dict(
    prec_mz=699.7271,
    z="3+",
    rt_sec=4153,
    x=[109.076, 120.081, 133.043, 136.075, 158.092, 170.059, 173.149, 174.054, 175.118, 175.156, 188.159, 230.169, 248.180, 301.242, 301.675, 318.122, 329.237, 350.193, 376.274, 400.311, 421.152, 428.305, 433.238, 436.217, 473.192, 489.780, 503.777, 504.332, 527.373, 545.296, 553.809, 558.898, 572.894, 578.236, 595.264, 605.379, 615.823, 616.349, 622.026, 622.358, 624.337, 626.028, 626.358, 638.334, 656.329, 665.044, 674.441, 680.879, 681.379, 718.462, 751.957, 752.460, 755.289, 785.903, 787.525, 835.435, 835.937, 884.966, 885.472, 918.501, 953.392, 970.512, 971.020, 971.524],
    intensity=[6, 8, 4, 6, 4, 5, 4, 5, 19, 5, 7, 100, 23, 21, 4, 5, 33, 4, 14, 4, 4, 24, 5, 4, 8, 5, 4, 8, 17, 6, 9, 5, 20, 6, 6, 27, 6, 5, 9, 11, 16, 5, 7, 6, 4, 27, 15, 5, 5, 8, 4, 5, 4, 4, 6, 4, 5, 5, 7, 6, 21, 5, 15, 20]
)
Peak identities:
120.081 → immonium F
133.043 → immonium C(cam)
136.075 → immonium Y
158.092 → y1-NH3
175.118 → y1
230.169 → cleaved tag
301.242 → a1
318.122 → y2-NH3
329.237 → b1
400.311 → a2
421.152 → internal-C(+57.02)PY
428.305 → b2
527.373 → b3
572.894 → b6^2
578.236 → y4-NH3
595.264 → y4
674.441 → b4
751.957 → b9^2
752.460 → b9^2 isotope
755.289 → y5
785.903 → y10^2
787.525 → b5
835.435 → y11^2
835.937 → y11^2 isotope
884.966 → y12^2
885.472 → y12^2 isotope
953.392 → y7
Candidate: (+229.16)-VVVFIK(+229.16)PTC(+57.02)PYC(+57.02)R (very high)
Modified residues: a TMT 6/10/11-plex tag on the N-terminus, a TMT 6/10/11-plex tag on K6, carbamidomethylation on C9 and carbamidomethylation on C12
Elemental formula: C91[13C]8H159N21[15N]2O22S2
Calculated mass: 2096.1681 Da
Matched intensity: 53%
Backbone bonds with an ion: 9 of 12
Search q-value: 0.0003

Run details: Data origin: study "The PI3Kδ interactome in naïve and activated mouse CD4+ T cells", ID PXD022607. The sample was obtained from Mus musculus. Sample conditions: material: CD4+ T cell blasts; extract: streptavidin affinity purification; mixed: p110δ-AviTag vs control pull-down, unstimulated vs TCR-stimulated. The enzyme used for digestion was trypsin. Precursors were fragmented using HCD; instrument: Q Exactive Plus.